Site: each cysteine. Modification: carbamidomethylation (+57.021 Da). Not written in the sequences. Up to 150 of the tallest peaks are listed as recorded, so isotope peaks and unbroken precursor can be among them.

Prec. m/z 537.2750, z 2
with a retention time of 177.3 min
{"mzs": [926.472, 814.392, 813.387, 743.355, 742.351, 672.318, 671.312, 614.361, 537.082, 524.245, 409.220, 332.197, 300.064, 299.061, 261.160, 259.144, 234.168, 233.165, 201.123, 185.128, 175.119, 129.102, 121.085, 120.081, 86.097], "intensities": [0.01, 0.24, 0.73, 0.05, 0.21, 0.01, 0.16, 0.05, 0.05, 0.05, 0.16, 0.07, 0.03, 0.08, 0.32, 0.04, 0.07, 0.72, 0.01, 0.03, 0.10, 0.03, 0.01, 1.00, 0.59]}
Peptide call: FLAAFDFSR
Conf.: confident
Modifications: none | Monoisotopic mass: 1072.5342 Da | Mass error: +1.2 ppm | Explained intensity: 94% | Measured neutral mass: 1072.535 Da | Order taken from the database: F7-S8
Annotated peaks: y1 +R (175.119) | y3 +FS (409.220) | y4 +D (524.245) | y5 +F (671.312) | y6 +A (742.351) | y7 +A (813.387) | y8 +L (926.472) | b2 +FL (261.160) | b3 +A (332.197) | a2 (233.165) | internal LA (185.128) | imm. L/I (86.097) | imm. F (120.081) | imm. F isotope (121.085) | a2 isotope (234.168) | y5 isotope (672.318) | y6 isotope (743.355) | y7 isotope (814.392)

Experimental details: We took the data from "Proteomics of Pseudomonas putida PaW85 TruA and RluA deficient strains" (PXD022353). This one is from Pseudomonas putida KT2440. Recorded for this sample: strain: PaW85 (KT2440 isogenic); material: whole cells; genotype: wild type; medium: M9 glucose + casamino acids; time: mid-log phase. The proteins underwent trypsin digestion. Data were collected on LTQ Orbitrap XL.